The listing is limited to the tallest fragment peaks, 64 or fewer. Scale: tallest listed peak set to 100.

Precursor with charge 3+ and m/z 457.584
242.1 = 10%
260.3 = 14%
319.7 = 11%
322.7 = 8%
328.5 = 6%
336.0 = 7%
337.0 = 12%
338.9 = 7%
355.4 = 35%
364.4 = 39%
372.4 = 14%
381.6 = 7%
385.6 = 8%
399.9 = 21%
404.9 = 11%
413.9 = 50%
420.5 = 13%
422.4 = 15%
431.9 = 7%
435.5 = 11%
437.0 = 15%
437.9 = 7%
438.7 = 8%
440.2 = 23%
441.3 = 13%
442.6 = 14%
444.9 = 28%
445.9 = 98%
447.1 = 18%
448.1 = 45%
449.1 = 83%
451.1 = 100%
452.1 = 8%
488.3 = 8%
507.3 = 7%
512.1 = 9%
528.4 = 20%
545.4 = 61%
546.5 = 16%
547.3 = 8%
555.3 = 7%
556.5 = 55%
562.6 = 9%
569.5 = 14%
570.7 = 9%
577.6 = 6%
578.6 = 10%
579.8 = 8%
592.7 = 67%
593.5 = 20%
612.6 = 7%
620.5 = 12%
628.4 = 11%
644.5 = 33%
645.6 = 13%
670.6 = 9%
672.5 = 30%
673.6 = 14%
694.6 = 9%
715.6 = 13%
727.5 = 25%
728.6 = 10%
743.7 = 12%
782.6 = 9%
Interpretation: RHSSTSAVVADLK (99%)
Modifications: none; Matched intensity: 31%; Bonds covered: 5 of 12
What each peak is:
  260.3 y2 +LK
  545.4 y5 +VAD
  644.5 y6 +V
  322.7 y6^2
  715.6 y7 +A
  569.5 b5
  727.5 b7 +SA
  364.4 b7^2
  413.9 b8^2 +V
  556.5 b11^2 +VAD
  528.4 y5-NH3
  355.4 b7-H2O^2
  546.5 y5 M+1
  645.6 y6 M+1
  728.6 b7 M+1

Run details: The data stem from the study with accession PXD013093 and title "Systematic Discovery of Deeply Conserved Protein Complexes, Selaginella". Origin (species): Selaginella moellendorffii. Sample details: run type: fraction series; material: green tissue; extract: native protein extract, size exclusion chromatography; fraction: SEC fraction 26. The peptides result from digestion with trypsin. Measurements were performed with Orbitrap Fusion Lumos as the instrument. Expect fragment mass errors of up to 0.5 m/z.